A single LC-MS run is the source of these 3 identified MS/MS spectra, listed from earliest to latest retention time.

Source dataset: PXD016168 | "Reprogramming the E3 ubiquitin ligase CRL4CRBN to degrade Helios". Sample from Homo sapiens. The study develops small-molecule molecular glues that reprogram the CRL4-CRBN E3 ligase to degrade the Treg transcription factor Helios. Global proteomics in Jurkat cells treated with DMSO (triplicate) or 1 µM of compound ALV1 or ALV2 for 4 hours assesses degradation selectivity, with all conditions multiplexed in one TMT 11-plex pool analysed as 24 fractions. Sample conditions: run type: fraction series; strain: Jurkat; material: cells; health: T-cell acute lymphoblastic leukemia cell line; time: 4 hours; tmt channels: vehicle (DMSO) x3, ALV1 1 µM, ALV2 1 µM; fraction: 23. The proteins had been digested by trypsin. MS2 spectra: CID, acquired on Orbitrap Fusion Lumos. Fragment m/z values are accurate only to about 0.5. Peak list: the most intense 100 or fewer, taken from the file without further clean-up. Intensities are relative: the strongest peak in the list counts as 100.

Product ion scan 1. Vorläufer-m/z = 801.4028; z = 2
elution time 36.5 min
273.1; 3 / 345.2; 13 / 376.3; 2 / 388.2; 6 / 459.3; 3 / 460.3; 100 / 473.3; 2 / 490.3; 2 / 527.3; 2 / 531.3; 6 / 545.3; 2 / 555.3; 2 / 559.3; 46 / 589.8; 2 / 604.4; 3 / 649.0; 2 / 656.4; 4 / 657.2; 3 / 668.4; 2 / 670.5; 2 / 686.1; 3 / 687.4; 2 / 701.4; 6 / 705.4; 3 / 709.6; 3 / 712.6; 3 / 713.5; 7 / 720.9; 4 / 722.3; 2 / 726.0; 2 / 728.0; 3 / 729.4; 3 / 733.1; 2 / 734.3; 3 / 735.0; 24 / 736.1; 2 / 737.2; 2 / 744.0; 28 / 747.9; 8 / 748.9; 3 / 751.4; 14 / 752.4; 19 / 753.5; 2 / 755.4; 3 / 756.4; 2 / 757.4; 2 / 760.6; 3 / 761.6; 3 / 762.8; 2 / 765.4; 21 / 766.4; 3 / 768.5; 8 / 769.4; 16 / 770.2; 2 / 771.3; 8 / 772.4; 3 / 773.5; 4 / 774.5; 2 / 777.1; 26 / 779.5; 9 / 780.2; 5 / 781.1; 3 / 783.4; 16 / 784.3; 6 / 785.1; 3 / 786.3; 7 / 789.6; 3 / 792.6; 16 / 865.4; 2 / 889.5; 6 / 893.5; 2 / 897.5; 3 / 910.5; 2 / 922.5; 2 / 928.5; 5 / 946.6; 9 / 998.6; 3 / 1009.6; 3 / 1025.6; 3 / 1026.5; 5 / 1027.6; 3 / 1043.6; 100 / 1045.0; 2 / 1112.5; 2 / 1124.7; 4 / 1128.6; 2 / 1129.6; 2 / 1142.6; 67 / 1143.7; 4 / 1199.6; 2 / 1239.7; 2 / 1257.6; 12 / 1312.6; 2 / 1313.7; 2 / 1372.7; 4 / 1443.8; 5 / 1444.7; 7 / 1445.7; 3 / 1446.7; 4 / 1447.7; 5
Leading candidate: (+229.16)-DDVPGPSTGGSLRD
Probability correct: 0.99
Order not shown by the fragments: P6-S7, S11-R13
Matched peaks: {"273.1": "y(2)-NH3", "345.2": "b(1)", "460.3": "b(2)", "473.3": "y(4)-NH3", "490.3": "y(4)", "531.3": "a(3)", "559.3": "b(3)", "604.4": "y(6)", "656.4": "b(4)", "705.4": "y(7)", "713.5": "b(5)", "735.0": "b(13)^2", "889.5": "y(9)", "897.5": "b(7)", "928.5": "y(10)-H2O", "946.6": "y(10)", "998.6": "b(8)", "1025.6": "y(11)-H2O", "1026.5": "y(11)-NH3", "1043.6": "y(11)", "1124.7": "y(12)-H2O", "1142.6": "y(12)", "1143.7": "y(12) iso1", "1239.7": "y(13)-H2O", "1257.6": "y(13)"}

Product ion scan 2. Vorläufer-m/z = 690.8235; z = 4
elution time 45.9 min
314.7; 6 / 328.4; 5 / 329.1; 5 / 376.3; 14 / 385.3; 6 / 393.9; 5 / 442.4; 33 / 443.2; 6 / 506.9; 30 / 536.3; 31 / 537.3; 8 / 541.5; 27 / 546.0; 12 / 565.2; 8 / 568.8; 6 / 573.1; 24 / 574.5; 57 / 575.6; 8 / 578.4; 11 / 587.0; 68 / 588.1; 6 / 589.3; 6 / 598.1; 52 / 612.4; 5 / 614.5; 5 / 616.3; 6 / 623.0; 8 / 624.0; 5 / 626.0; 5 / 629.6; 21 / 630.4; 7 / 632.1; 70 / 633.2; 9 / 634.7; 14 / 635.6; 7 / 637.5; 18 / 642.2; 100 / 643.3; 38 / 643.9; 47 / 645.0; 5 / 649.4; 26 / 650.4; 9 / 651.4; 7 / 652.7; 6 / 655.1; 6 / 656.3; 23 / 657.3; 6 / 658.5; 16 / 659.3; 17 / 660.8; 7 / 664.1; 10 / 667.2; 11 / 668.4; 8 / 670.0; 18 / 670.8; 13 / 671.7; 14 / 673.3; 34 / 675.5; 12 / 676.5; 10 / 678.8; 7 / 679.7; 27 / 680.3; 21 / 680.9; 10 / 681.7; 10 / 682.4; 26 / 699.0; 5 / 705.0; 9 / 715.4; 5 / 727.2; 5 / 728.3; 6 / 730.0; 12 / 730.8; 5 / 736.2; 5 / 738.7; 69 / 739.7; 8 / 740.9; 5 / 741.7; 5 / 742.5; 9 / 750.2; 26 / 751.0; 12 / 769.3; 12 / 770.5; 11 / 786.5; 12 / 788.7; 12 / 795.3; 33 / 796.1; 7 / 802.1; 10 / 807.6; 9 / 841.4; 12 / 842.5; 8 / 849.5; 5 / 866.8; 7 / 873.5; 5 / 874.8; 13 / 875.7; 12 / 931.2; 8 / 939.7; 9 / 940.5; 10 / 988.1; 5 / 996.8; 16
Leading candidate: (+229.16)-EC(+57.02)HINEC(+57.02)LVNN(+0.98)GGC(+57.02)SHIC(+57.02)K(+229.16)
Probability correct: 0.85
Alternative assignments: (+229.16)-EC(+57.02)HINEC(+57.02)LVN(+0.98)NGGC(+57.02)SHIC(+57.02)K(+229.16) - 0.10
The fragments leave the site open.
Order not shown by the fragments: E1-H3, V9-N10, G13-C14
Matched peaks under the best match: {"376.3": "y(1)", "442.4": "b(5)^2", "506.9": "b(6)^2", "536.3": "y(2)", "537.3": "y(2) iso1", "546.0": "y(7)^2", "574.5": "y(8)^2", "587.0": "b(7)^2", "632.1": "y(9)^2", "649.4": "y(3)", "650.4": "y(3) iso1", "656.3": "b(3)", "657.3": "b(3) iso1", "738.7": "y(11)^2", "750.2": "b(10)^2", "769.3": "b(4)", "786.5": "y(4)", "795.3": "y(12)^2", "807.6": "b(11)^2", "873.5": "y(5)", "939.7": "y(14)^2", "996.8": "y(15)^2"}

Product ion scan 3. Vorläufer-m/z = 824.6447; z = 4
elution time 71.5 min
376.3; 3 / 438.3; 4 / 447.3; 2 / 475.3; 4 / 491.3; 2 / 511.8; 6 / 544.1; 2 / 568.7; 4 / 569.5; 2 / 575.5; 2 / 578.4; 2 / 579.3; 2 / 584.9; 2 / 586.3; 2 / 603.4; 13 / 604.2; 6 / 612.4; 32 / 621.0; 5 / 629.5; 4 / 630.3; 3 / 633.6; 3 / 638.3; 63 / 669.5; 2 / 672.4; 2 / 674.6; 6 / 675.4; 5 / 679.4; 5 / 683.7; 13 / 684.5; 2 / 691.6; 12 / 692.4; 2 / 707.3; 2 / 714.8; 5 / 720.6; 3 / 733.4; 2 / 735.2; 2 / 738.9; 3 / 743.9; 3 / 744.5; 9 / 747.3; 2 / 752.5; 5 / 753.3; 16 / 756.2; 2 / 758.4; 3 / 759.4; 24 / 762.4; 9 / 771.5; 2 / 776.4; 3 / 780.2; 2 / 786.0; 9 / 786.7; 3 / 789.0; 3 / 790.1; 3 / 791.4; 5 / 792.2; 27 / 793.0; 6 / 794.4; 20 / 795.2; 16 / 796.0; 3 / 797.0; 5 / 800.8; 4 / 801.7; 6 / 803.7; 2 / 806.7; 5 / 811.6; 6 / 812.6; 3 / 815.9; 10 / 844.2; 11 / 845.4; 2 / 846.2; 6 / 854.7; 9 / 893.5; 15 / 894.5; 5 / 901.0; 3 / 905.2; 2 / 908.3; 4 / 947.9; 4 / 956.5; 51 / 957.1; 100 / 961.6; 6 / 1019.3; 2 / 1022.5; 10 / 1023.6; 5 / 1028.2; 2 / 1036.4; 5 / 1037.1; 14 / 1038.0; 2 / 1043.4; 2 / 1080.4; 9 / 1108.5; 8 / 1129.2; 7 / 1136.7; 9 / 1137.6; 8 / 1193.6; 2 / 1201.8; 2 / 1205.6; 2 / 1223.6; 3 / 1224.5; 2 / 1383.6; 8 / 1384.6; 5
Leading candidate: (+229.16)-TTNESMENSC(+57.02)PQVTEVTATEEHVDK(+229.16) with an M+1 precursor
Probability correct: 0.98
Order not shown by the fragments: T1-S5, P11-Q12, T14-D24
Matched peaks: {"376.3": "y(1)", "612.4": "b(9)^2", "638.3": "y(15)^3", "691.6": "y(16)^3", "762.4": "b(5)", "794.4": "y(12)^2", "844.2": "y(13)^2", "854.7": "b(13)^2", "893.5": "b(6)", "894.5": "b(6) iso1", "956.5": "y(15)^2", "1022.5": "b(7)", "1023.6": "b(7) iso1", "1080.4": "y(17)^2", "1108.5": "a(8)", "1136.7": "b(8)", "1137.6": "b(8) iso1", "1223.6": "b(9)", "1224.5": "b(9) iso1", "1383.6": "b(10)", "1384.6": "b(10) iso1"}